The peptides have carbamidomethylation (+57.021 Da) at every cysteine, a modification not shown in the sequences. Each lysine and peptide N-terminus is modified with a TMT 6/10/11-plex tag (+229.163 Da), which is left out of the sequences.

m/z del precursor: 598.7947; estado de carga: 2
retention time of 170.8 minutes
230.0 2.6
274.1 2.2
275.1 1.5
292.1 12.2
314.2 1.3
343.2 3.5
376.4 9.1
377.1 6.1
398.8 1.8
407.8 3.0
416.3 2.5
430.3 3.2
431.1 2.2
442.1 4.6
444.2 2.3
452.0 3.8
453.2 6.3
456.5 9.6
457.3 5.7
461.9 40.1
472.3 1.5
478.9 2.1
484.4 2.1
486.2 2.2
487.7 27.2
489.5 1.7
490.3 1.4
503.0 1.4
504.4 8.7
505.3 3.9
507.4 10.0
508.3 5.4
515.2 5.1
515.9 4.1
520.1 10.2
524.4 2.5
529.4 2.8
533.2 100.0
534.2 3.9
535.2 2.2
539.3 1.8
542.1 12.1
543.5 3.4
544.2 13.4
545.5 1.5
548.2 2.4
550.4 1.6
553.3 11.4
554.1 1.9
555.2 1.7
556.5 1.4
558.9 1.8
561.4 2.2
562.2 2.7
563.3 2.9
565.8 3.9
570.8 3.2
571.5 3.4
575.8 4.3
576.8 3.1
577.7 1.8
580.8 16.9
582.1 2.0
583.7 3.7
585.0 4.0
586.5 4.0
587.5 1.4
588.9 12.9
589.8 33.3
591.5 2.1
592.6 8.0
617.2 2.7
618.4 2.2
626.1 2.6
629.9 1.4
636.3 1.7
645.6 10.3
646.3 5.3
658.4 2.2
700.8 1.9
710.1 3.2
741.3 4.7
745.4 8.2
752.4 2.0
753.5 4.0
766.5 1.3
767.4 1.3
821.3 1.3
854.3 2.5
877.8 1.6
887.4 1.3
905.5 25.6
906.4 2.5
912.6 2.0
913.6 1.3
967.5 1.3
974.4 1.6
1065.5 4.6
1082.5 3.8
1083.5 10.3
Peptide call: ILDSSCCL, very high
PTMs: only the fixed ones; Chemical formula: C46[13C]4H86N11[15N]O17S2; Error: -2.6 ppm; Matched intensity: 22%; Bonds covered: 7 of 7; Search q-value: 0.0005; Species: Rattus norvegicus; Observed mass: 1195.575 Da; Peptide ends: one end was not made by the enzyme
Identified fragments: y2-H2O 274.1 | y2 292.1 | b1 343.2 | y3 452.0 | b2 456.5 | a3 543.5 | b3-H2O 553.3 | b3 571.5 | precursor-H2O(2+) 589.8 | y5 626.1 | b4 658.4 | y6 741.3 | b5 745.4 | y7 854.3 | b6 905.5 | b6 iso1 906.4 | b7 1065.5

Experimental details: Origin (species): Rattus norvegicus. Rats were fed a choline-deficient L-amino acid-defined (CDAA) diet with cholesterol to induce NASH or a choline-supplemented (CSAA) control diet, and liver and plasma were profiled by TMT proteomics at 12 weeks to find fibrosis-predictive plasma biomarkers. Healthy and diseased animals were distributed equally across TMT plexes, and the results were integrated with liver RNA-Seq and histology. Recorded for this sample: strain: Han Wistar (RjHan:WI); time: 12 weeks on diet; diet: CDAA and CSAA animals mixed in one TMT plex. Enzyme: trypsin. The instrument in this experiment was Orbitrap Fusion Lumos; ions were fragmented by CID. MS2 resolution: low (0.5 m/z tolerance).